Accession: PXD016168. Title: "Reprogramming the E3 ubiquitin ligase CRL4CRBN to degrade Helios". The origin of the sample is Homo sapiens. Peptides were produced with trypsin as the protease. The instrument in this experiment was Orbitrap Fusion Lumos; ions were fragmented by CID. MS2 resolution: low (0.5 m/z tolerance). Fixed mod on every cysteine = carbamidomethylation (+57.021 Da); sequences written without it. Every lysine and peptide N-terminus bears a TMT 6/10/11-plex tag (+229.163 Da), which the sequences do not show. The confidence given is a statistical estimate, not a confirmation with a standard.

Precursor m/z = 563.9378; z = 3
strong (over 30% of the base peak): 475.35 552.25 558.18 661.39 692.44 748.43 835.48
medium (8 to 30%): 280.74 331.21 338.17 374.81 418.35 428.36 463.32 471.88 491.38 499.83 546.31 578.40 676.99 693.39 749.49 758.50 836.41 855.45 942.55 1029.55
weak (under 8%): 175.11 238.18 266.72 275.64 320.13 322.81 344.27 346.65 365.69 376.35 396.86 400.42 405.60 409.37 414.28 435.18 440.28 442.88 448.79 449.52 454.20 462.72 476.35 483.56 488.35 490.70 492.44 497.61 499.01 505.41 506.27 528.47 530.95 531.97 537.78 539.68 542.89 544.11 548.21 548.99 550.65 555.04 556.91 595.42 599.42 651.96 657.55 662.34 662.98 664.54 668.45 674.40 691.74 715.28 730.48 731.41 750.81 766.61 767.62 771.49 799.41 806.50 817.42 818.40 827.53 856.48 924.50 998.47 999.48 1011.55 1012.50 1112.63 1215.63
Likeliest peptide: NFSNYSSWHYR (very high)
Elemental formula: C75[13C]4H105N20[15N]O21
Calculated mass: 1688.7898 Da
Precursor error: +1.0 ppm
Explained intensity: 69%
Cleavages seen: 10 of 10
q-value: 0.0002
Residues the ladder does not order: none
Fragment assignments:
m/z 175.11: y(1)
m/z 331.21: y(4) 2+
m/z 338.17: y(2)
m/z 344.27: b(1)
m/z 374.81: y(5) 2+
m/z 418.35: y(6) 2+
m/z 428.36: b(5) 2+
m/z 463.32: a(2)
m/z 471.88: b(6) 2+
m/z 475.35: y(3)
m/z 476.35: y(3) isotope
m/z 491.38: b(2)
m/z 492.44: b(2) isotope
m/z 499.83: y(7) 2+
m/z 556.91: y(8) 2+
m/z 558.18: parent-H2O 3+
m/z 578.40: b(3)
m/z 661.39: y(4)
m/z 662.34: y(4) isotope
m/z 676.99: b(9) 2+
m/z 692.44: b(4)
m/z 693.39: b(4) isotope
m/z 748.43: y(5)
m/z 749.49: y(5) isotope
m/z 758.50: b(10) 2+
m/z 835.48: y(6)
m/z 836.41: y(6) isotope
m/z 855.45: b(5)
m/z 856.48: b(5) isotope
m/z 924.50: b(6)-H2O
m/z 942.55: b(6)
m/z 998.47: y(7)
m/z 999.48: y(7) isotope
m/z 1011.55: b(7)-H2O
m/z 1029.55: b(7)
m/z 1112.63: y(8)
m/z 1215.63: b(8)